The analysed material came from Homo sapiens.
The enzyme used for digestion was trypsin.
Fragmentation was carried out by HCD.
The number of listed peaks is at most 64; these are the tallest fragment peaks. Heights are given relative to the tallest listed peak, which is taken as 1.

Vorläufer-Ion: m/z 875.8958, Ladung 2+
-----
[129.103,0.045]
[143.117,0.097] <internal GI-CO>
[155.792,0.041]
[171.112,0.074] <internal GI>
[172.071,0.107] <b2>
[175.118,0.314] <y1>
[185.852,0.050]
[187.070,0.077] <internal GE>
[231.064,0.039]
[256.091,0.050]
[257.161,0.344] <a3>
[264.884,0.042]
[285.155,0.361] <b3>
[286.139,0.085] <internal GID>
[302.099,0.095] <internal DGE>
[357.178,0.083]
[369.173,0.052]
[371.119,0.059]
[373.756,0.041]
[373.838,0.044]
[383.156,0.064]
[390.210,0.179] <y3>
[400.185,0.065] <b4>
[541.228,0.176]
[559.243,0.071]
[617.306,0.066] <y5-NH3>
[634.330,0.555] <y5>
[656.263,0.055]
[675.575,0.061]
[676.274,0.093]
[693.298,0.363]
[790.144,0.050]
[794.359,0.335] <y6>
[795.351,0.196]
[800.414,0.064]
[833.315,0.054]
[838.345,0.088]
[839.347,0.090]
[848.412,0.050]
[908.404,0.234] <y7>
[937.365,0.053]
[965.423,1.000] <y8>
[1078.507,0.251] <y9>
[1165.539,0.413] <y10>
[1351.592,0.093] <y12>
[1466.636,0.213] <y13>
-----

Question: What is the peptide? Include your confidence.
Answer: [Carbamyl]-AGIDGESIGNC[Carbamidomethyl]PFSQR
Confidence: 0.99

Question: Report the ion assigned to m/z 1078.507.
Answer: At m/z 1078.507: y9, corresponding to the last 9 residues (IGNCPFSQR), charge 1+.

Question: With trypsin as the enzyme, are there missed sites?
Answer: Count: 0.

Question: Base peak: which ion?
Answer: m/z 965.423 corresponds to y8, i.e. the last 8 residues (GNCPFSQR), charge 1+.

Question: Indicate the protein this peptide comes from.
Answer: Chloride intracellular channel protein 5 (CLIC5, Q9NZA1), residues 181 to 196.